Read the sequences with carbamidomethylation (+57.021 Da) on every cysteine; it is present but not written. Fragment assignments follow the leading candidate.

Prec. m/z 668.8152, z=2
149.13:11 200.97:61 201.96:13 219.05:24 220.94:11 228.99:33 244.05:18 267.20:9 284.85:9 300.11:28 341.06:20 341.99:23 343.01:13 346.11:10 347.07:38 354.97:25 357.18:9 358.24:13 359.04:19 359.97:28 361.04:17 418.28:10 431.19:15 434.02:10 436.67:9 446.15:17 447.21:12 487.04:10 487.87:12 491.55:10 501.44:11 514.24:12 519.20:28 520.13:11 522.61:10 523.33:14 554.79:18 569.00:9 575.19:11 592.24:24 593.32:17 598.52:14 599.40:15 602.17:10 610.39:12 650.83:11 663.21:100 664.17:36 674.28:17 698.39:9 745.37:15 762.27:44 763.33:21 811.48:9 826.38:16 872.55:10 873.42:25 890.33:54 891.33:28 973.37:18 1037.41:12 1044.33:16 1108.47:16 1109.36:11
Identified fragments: 244.05 is y2 +PK | 358.24 is y3 +N | 592.24 is y5 +SM[+15.9949] | 663.21 is y6 +A | 762.27 is y7 +V | 890.33 is y8 +Q | 1037.41 is y9 +M[+15.9949] | 519.20 is y9²⁺ | 1108.47 is y10 +A | 554.79 is y10²⁺ | 228.99 is b2 +DI | 300.11 is b3 +A | 575.19 is b5 +M[+15.9949]Q | 674.28 is b6 +V | 341.06 is y3-NH3 | 200.97 is a2 | 664.17 is y6 M+1 | 763.33 is y7 M+1 | 891.33 is y8 M+1 | 1109.36 is y10 M+1
Suggested sequence: DIAM[+15.9949]QVASM[+15.9949]NPK [very high, 99%]
Calculated mass: 1335.6163 Da; Mass error: -0.3 ppm; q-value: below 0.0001; Protein: Elongation factor Ts (tsf, D6GRY0); Location: 184-195; Taxon: Filifactor alocis; Observed mass: 1335.616 Da

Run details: Species: Filifactor alocis. Conditions of this sample: material: cells; medium: fastidious anaerobe agar; time: 3 days; extract: tryptic digest (PreOmics iST). The enzyme used for digestion was trypsin. These are HCD spectra acquired on Orbitrap Fusion. Fragment m/z values are accurate only to about 0.5.